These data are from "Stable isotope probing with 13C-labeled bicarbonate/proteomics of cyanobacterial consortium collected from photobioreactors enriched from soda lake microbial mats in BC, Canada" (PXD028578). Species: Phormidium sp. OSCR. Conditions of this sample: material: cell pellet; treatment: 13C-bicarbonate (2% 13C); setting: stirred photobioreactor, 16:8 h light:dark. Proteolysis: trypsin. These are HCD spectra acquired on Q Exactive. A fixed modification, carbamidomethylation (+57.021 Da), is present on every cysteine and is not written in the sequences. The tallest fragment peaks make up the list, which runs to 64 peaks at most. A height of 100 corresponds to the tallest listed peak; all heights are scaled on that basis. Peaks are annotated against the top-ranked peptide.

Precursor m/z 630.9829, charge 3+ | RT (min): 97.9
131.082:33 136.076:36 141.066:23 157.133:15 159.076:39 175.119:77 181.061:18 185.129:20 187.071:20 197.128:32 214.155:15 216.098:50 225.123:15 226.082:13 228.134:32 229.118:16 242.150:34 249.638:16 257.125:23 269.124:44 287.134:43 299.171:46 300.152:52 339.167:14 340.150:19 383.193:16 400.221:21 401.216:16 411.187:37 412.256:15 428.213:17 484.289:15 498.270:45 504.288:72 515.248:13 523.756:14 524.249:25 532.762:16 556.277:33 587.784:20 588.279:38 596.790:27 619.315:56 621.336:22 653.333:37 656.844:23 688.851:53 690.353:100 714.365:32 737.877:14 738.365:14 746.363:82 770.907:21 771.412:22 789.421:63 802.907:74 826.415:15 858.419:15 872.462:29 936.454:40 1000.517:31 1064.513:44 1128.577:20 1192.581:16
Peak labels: 175.119 y1 +R, 504.288 y4 +SNK, 619.315 y5 +D, 690.353 y6 +A, 789.421 y7 +V, 936.454 y8 +M[Oxidation], 1064.513 y9 +Q, 532.762 y9++, 1192.581 y10 +Q, 596.790 y10++, 653.333 y11++ +L, 688.851 y12++ +A, 746.363 y13++ +D, 802.907 y14++ +L, 159.076 b2 +AS, 287.134 b3 +Q, 400.221 b4 +L, 515.248 b5 +D, 771.412 y7-H2O, 872.462 y8-CH4SO, 1000.517 y9-CH4SO, 523.756 y9-H2O++, 524.249 y9-NH3++, 1128.577 y10-CH4SO, 587.784 y10-H2O++, 588.279 y10-NH3++, 621.336 y11-CH4SO++, 714.365 y13-CH4SO++, 770.907 y14-CH4SO++, 858.419 y15-NH3++, 141.066 b2-H2O, 269.124 b3-H2O, 383.193 b4-NH3, 131.082 a2, 157.133 int(AL-CO), 185.129 int(AL), 187.071 int(DA), 214.155 int(QL-CO), 216.098 int(SQ), 229.118 int(LD), 242.150 int(QL), 257.125 int(QQ), 428.213 int(QLDA)
Peptide candidates:
1) ASQLDALQQM[Oxidation]VADSNKR (0.99)
Modified residues: oxidation on M10
Calculated monoisotopic mass: 1889.9265 Da
Bonds covered: 13 of 16
Neutral mass: 1889.927 Da
Residues the ladder does not order: A1-S2, S14-K16